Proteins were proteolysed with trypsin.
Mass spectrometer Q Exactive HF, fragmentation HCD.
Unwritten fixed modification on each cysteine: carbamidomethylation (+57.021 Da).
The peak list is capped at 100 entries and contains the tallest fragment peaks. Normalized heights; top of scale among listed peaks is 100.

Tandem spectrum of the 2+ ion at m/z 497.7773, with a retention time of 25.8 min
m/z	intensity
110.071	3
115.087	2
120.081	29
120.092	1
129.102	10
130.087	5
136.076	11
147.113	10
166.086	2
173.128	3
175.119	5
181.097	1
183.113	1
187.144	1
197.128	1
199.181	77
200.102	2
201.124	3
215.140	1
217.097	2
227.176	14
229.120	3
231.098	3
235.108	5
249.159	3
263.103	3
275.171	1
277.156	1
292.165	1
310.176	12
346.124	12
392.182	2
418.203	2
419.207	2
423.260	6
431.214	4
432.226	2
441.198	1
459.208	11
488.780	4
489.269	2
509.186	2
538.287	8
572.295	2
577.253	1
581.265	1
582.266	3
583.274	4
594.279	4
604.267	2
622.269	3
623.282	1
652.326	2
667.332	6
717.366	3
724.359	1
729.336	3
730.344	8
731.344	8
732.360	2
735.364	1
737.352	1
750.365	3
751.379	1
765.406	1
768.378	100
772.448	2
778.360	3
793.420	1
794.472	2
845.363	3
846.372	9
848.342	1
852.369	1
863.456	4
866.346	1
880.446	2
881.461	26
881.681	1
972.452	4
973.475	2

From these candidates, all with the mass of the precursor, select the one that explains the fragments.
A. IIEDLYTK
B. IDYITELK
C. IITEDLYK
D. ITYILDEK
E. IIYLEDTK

C; IITEDLYK.

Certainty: confident, 99%
Matched peaks: 147.113 = y1, 310.176 = y2, 423.260 = y3, 538.287 = y4, 667.332 = y5, 768.378 = y6, 881.461 = y7, 227.176 = b2, 572.295 = b5, 129.102 = y1-H2O, 130.087 = y1-NH3, 292.165 = y2-H2O, 750.365 = y6-H2O, 863.456 = y7-H2O, 432.226 = y7-H2O++, 199.181 = a2, 187.144 = int(IT-CO), 197.128 = int(IT-H2O), 201.124 = int(DL-CO), 215.140 = int(IT), 229.120 = int(DL), 231.098 = int(TE), 249.159 = int(LY-CO), 277.156 = int(LY), 346.124 = int(TED), 392.182 = int(DLY), 459.208 = int(ITED), 136.076 = immonium Y